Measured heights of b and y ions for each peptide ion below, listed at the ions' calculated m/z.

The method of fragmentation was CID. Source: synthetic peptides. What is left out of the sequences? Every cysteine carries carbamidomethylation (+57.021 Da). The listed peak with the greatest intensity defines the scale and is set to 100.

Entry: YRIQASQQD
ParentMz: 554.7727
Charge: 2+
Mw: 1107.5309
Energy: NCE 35
masses: [262.103,320.172,390.162,424.225,433.256,477.194,488.254,561.314,632.352,676.290,719.383,789.374,847.442]
heights: [33,22,11,33,22,33,100,56,89,22,44,22,67]
assignment: ["y2+","b2+","y3+","b7++","b3+","y4+","b8++","b4+","b5+","y6+","b6+","y7+","b7+"]

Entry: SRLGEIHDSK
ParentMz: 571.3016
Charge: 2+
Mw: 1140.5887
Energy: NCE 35
masses: [234.145,244.140,349.172,357.224,364.682,393.193,397.219,414.246,449.735,454.733,486.231,498.249,527.786,543.289,599.315,656.373,728.357,785.379,793.432,898.463,908.458,995.490]
heights: [33,5,10,3,1,1,9,3,5,32,15,39,12,31,12,19,1,4,28,9,100,12]
assignment: ["y2+","b2+","y3+","b3+","y6++","y7++","b7++","b4+","y8++","b8++","y4+","b9++","y9++","b5+","y5+","b6+","y6+","y7+","b7+","y8+","b8+","b9+"]

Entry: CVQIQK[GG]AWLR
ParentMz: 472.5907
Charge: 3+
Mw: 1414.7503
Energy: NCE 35
masses: [175.119,237.645,260.106,273.163,288.203,388.165,394.232,436.226,458.262,474.282,501.249,514.804,545.319,564.785,578.833,621.327,628.367,629.308,787.457,871.445,915.516,942.483]
heights: [27,6,31,4,35,58,66,23,34,4,36,29,100,5,40,6,12,39,28,1,2,2]
assignment: ["y1+","y3++","b2+","y4++","y2+","b3+","y5++","b6++","y6++","y3+","b4+","y7++","y4+","b8++","y8++","b9++","y9++","b5+","y5+","b6+","y6+","b7+"]

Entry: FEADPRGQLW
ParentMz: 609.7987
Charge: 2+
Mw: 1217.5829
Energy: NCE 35
masses: [205.097,277.118,318.181,348.155,378.711,451.212,463.182,471.743,503.261,507.754,536.265,716.336,756.415,871.442,901.416,942.479,1014.500,1071.522]
heights: [12,48,9,11,4,1,49,15,2,39,3,4,100,19,16,62,35,1]
assignment: ["y1+","b2+","y2+","b3+","y6++","b8++","b4+","y8++","y4+","b9++","y9++","b6+","y6+","y7+","b8+","y8+","b9+","y9+"]

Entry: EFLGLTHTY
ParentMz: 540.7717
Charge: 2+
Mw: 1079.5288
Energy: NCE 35
masses: [182.081,277.118,283.129,390.202,402.716,420.188,447.224,450.235,476.250,521.235,560.308,634.320,661.356,691.341,798.414,804.425,899.462]
heights: [10,10,7,5,38,15,2,4,1,100,6,22,2,67,2,20,15]
assignment: ["y1+","b2+","y2+","b3+","y7++","y3+","b4+","b8++","y8++","y4+","b5+","y5+","b6+","y6+","b7+","y7+","b8+"]

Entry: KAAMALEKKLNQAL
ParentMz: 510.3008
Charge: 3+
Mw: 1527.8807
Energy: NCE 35
masses: [203.139,358.194,402.217,407.761,422.241,445.241,472.282,473.254,486.289,528.824,542.831,564.343,586.338,599.852,629.863,663.882,665.382,686.420,699.400,700.900,715.381,814.515,843.476,943.557]
heights: [3,1,2,6,2,4,7,13,3,1,3,3,7,5,3,11,34,3,16,100,5,2,1,1]
assignment: ["y2+","b7++","b4+","y7++","b8++","y4+","y8++","b5+","b9++","y9++","b10++","y10++","b6+","b11++","y11++","b12++","y12++","y6+","b13++","y13++","b7+","y7+","b8+","y8+"]

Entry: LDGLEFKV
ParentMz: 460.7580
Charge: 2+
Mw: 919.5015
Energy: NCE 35
masses: [229.118,246.181,261.650,286.140,346.703,393.250,399.224,402.219,404.216,522.292,528.266,635.376,675.335,692.398,803.430,807.425]
heights: [40,12,3,14,2,42,14,19,2,61,13,6,14,100,28,23]
assignment: ["b2+","y2+","y4++","b3+","y6++","y3+","b4+","b7++","y7++","y4+","b5+","y5+","b6+","y6+","b7+","y7+"]

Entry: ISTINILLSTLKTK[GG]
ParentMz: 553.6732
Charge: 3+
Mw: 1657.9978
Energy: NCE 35
masses: [201.123,245.653,261.156,302.171,352.719,362.203,396.235,415.255,452.777,490.298,509.319,565.861,603.382,622.882,642.382,649.408,679.424,699.932,704.430,729.948,755.466,773.464,791.462,868.550,904.546,1017.630,1056.630]
heights: [19,2,10,4,12,15,21,4,17,55,26,4,56,23,19,2,30,7,32,100,39,82,44,10,15,2,1]
assignment: ["b2+","y3++","y1+","b3+","y5++","y2+","y6++","b4+","y7++","y3+","y8++","y9++","y4+","y10++","b6+","b12++","y11++","b13++","y5+","y12++","b7+","y13++","y6+","b8+","y7+","y8+","b10+"]

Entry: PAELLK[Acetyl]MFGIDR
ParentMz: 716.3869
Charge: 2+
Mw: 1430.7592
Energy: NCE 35
masses: [290.146,298.140,403.230,411.224,454.737,460.251,511.279,524.308,567.821,607.320,629.331,632.342,667.860,694.413,738.360,825.454,908.466,972.522,1021.550,1029.544,1134.634,1142.628,1257.655,1263.677,1334.714]
heights: [14,21,16,29,1,66,2,26,3,61,1,5,2,53,86,31,100,42,47,16,28,25,12,18,5]
assignment: ["y2+","b3+","y3+","b4+","y7++","y4+","y8++","b5+","y9++","y5+","b11++","y10++","y11++","b6+","y6+","b7+","y7+","b8+","y8+","b9+","y9+","b10+","b11+","y10+","y11+"]

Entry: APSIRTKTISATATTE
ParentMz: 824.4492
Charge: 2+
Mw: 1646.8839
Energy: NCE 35
masses: [249.108,256.129,350.156,369.213,421.193,428.256,484.798,511.772,522.241,525.314,528.314,562.296,563.833,593.278,614.356,626.362,640.346,649.875,680.310,696.888,700.399,740.404,750.923,754.457,788.931,793.394,855.505,894.441,968.589,1022.536,1055.621,1123.584,1126.658,1227.706,1279.685,1298.743,1392.769,1399.790,1479.801]
heights: [3,4,6,3,3,4,4,3,9,18,5,8,14,8,24,15,4,51,15,4,44,17,71,43,17,28,18,5,100,4,19,6,57,21,5,24,2,3,3]
assignment: ["y2+","b3+","y3+","b4+","y4+","b8++","b9++","y10++","y5+","b5+","b10++","y11++","b11++","y6+","b12++","b6+","y12++","b13++","y7+","y13++","b14++","y14++","b15++","b7+","y15++","y8+","b8+","y9+","b9+","y10+","b10+","y11+","b11+","b12+","y12+","b13+","y13+","b14+","y14+"]

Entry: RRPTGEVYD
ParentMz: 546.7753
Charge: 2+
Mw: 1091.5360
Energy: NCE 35
masses: [297.108,313.210,349.191,398.725,480.257,525.219,780.341,796.442]
heights: [8,5,35,18,65,12,100,2]
assignment: ["y2+","b2+","b6++","b7++","b8++","y4+","y7+","b7+"]

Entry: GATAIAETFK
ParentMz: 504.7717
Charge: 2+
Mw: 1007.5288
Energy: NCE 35
masses: [230.114,294.181,301.151,395.229,414.235,440.742,476.261,485.272,524.271,595.309,614.314,708.393,715.362,779.430,862.430,880.477]
heights: [8,8,20,13,54,56,2,41,54,100,10,74,7,17,7,8]
assignment: ["b3+","y2+","b4+","y3+","b5+","y8++","y9++","b6+","y4+","y5+","b7+","y6+","b8+","y7+","b9+","y8+"]

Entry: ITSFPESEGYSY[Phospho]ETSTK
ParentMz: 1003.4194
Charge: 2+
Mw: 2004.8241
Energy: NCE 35
masses: [335.193,436.240,449.239,565.283,675.335,762.367,779.303,808.312,852.837,891.409,895.344,896.353,946.877,948.431,1058.408,1111.494,1115.429,1244.472,1331.504,1460.547,1557.599,1570.599,1671.646,1704.668,1791.700]
heights: [1,4,3,3,3,1,100,6,36,6,16,28,7,2,7,3,29,5,15,4,60,2,1,2,2]
assignment: ["y3+","y4+","b4+","y5+","b6+","b7+","y13++","y6+","y14++","b8+","y7+","y15++","y16++","b9+","y8+","b10+","y9+","y10+","y11+","y12+","y13+","b13+","b14+","y14+","y15+"]